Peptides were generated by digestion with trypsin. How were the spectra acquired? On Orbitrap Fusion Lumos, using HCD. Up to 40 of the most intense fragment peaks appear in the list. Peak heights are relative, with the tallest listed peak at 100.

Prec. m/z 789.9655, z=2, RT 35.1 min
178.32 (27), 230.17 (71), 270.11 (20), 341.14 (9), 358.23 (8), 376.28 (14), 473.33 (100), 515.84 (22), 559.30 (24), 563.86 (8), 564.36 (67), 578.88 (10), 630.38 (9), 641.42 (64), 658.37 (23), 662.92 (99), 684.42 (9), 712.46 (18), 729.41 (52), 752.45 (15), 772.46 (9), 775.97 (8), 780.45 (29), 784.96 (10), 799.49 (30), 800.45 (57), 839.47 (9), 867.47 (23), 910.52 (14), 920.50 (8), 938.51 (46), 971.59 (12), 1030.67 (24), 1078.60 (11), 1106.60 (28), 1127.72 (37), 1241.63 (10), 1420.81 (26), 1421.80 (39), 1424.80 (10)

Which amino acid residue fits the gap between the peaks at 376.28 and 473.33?
That is a gap of 97.05, so it matches proline (P) (residue mass 97.05).

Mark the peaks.
m/z 230.17: whole tag
m/z 376.28: y1+
m/z 473.33: y2+
m/z 578.88: y7++
m/z 641.42: y4+
m/z 662.92: y9++
m/z 684.42: internal PAK[+229.1629]SA
m/z 712.46: y5+
m/z 752.45: a5+
m/z 780.45: b5+
m/z 799.49: y6+
m/z 867.47: b6+
m/z 910.52: a7+
m/z 920.50: b7-H2O+
m/z 938.51: b7+
m/z 1106.60: b9+

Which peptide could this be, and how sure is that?
[+42.0106]-PDPAK[+229.1629]SAPAPK[+229.1629]
P(correct): 99%
Probably mixed in: [+229.1629]-QSNVAAPGDATPPAEK[+229.1629]K[+229.1629] (3+), giving b3+ 559.30, b4+ 658.37, b5+ 729.41, b6+ 800.45, y5+ 1030.67, y6+ 1127.72, b11+ 1241.63